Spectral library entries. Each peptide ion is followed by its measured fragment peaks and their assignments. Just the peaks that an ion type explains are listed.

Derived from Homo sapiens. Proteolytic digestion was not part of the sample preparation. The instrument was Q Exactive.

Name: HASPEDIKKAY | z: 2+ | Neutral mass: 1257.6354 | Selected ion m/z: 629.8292
|MZ|Height|Ion|
|---:|---:|---:|
|181.108|0.258|a2|
|209.103|1.000|b2|
|278.125|0.105|b3-H2O|
|296.135|0.186|b3|
|342.127|0.101|int. PED|
|381.211|0.226|y3|
|455.212|0.130|int. PEDI|
|494.763|0.146|b9-H2O++|
|503.771|0.172|b9++|
|509.304|0.177|y4|
|637.258|0.367|b6|
|750.340|0.279|b7|
|963.512|0.320|y8|
|1050.554|0.601|y9|
|1077.565|0.517|b10|
|1121.597|0.187|y10|
|1258.643|0.924|p|
Conf.: firm, 99%

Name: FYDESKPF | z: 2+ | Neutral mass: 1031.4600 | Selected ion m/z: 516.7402
|MZ|Height|Ion|
|---:|---:|---:|
|120.079|1.000|immonium F|
|136.076|0.829|immonium Y|
|166.086|0.056|y1|
|198.125|0.055|int. SK-H2O|
|216.135|0.437|int. SK|
|226.155|0.050|int. KP|
|245.077|0.065|int. DE|
|263.139|0.293|y2|
|279.098|0.080|int. YD|
|283.144|0.776|a2|
|311.140|0.048|b2|
|332.107|0.073|int. DES|
|408.143|0.058|int. YDE|
|426.168|0.058|b3|
|460.203|0.067|int. DESK|
|478.266|0.087|y4|
|589.302|0.063|y5-H2O|
|607.313|0.078|y5|
|722.337|0.470|y6|
|885.401|0.165|y7|
Conf.: firm, 99%

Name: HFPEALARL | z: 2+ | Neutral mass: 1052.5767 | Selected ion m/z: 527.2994
|MZ|Height|Ion|
|---:|---:|---:|
|132.102|0.303|y1|
|257.140|0.304|a2|
|285.134|0.328|b2|
|348.178|0.079|b6++|
|582.273|0.044|b5|
|695.358|0.034|b6|
|769.457|1.000|y7|
|916.529|0.119|y8|
|1053.590|0.619|p|
Conf.: good, 95%

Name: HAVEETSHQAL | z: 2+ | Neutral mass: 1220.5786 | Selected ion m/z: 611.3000
|MZ|Height|Ion|
|---:|---:|---:|
|132.102|0.044|y1|
|181.108|0.199|a2|
|209.103|0.590|b2|
|290.161|0.146|b3-H2O|
|308.172|0.098|b3|
|313.187|0.102|y3-H2O|
|331.196|0.058|y3|
|468.257|0.073|y4|
|555.289|0.045|y5|
|566.255|0.073|b5|
|667.296|0.038|b6|
|736.330|0.166|b7-H2O|
|754.337|0.225|b7|
|863.401|0.075|a8|
|873.386|0.116|b8-H2O|
|891.392|0.509|b8|
|914.418|0.148|y8|
|996.454|0.069|y9-NH3|
|1013.486|0.381|y9|
|1019.452|1.000|b9|
|1084.523|0.252|y10|
|1090.488|0.484|b10|
|1221.587|0.570|p|
Conf.: firm, 99%